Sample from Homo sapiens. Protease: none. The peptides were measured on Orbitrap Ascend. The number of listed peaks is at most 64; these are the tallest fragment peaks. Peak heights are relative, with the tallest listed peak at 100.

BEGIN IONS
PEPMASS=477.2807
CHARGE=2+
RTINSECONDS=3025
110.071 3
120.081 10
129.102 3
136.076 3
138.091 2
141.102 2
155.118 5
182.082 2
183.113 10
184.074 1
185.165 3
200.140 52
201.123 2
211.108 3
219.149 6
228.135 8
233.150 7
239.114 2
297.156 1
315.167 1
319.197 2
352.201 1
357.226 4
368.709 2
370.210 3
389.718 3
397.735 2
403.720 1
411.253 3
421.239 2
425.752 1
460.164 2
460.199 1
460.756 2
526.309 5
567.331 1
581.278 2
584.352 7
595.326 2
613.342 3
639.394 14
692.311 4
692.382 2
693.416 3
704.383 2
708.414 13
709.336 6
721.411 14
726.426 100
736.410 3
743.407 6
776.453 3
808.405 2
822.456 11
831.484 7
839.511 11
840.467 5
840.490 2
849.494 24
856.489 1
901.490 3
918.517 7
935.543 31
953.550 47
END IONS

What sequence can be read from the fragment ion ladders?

The precursor m/z of 477.2807 at charge 2+ translates to a neutral mass of 952.547 Da.

We read the y series from the C-terminus, starting from water plus a proton (19.018):
y2 233.150: +214.132 = a gap that could be L/I + T
y3 370.210: +137.060 = H
y4 526.309: +156.099 = R
y5 639.394: +113.085 = L/I
y6 726.426: +87.032 = S
y7 839.511: +113.085 = L/I
Remainder from the last y ion to MH+: 114.04 = N

For the b series, read from the N-terminus and start from a proton (1.007):
b2 228.135: +227.128 = a gap that could be A + R, or L/I + N, or Q + V
b3 315.167: +87.032 = S
b5 584.352: +269.185 = a gap that could be L/I + R
b6 721.411: +137.059 = H
b7 822.456: +101.045 = T
The whole peptide (MH+ - H2O) lies 113.09 above the last b ion, matching L/I

NLSLRHTL is the matched peptide, and its calculated mass is 952.545 Da. Note that the steps do not separate L from I.

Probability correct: 99%
Identified fragments:
| m/z | ion |
|---|---|
| 233.150 | y2 |
| 370.210 | y3 |
| 526.309 | y4 |
| 639.394 | y5 |
| 726.426 | y6 |
| 839.511 | y7 |
| 228.135 | b2 |
| 315.167 | b3 |
| 584.352 | b5 |
| 721.411 | b6 |
| 822.456 | b7 |
| 352.201 | y3-H2O |
| 708.414 | y6-H2O |
| 411.253 | y7-H2O^2+ |
| 211.108 | b2-NH3 |
| 297.156 | b3-H2O |
| 567.331 | b5-NH3 |
| 704.383 | b6-NH3 |
| 200.140 | a2 |
| 693.416 | a6 |
| 953.550 | precursor |
| 183.113 | LS-H2O internal |
| 201.123 | LS internal |
| 239.114 | HT internal |
| 357.226 | SLR internal |
| 110.071 | immonium H |